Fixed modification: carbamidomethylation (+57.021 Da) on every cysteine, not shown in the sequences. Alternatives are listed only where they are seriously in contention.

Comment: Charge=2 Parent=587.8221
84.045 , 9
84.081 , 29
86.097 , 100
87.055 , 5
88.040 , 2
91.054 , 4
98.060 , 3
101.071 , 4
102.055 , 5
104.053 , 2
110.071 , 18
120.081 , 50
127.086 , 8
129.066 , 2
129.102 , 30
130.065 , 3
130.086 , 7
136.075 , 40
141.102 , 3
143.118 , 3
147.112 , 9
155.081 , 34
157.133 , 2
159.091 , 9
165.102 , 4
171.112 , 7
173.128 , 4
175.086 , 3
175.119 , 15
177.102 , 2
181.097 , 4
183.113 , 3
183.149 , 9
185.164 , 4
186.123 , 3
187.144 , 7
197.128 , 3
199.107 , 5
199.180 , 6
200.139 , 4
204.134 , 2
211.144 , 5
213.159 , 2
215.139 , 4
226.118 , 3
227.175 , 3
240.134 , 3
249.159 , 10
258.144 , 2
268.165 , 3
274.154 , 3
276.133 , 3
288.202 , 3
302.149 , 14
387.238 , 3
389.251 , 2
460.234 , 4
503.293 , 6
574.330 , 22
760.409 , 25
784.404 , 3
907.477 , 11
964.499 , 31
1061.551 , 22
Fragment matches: 86.097 is imm. L/I; 87.055 is imm. N; 120.081 is imm. F; 127.086 is int(PG-CO); 155.081 is int(PG); 159.091 is imm. W; 175.119 is y1; 183.149 is a2; 187.144 is int(TL-CO); 197.128 is int(TL-H2O); 211.144 is b2; 215.139 is int(TL); 268.165 is b3; 288.202 is y2; 302.149 is int(PGF); 389.251 is y3; 503.293 is y4; 574.330 is y5; 760.409 is y6; 907.477 is y7; 964.499 is y8; 1061.551 is y9
Suggested sequence: IPGFWANTLR
Posterior probability: 0.99
Formula: C56H83N15O13
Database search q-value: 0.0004
Organism: Plasmodium falciparum
Precursor neutral mass: 1173.630 Da

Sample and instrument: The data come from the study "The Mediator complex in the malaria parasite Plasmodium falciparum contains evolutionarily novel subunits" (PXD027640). The sample derives from Plasmodium falciparum 3D7. Experimental condition: strain: 3D7; genotype: PfMed31 HA-tagged; treatment: bait: PfMed31-HA. The digest was prepared with trypsin. Analysis was carried out on Q Exactive.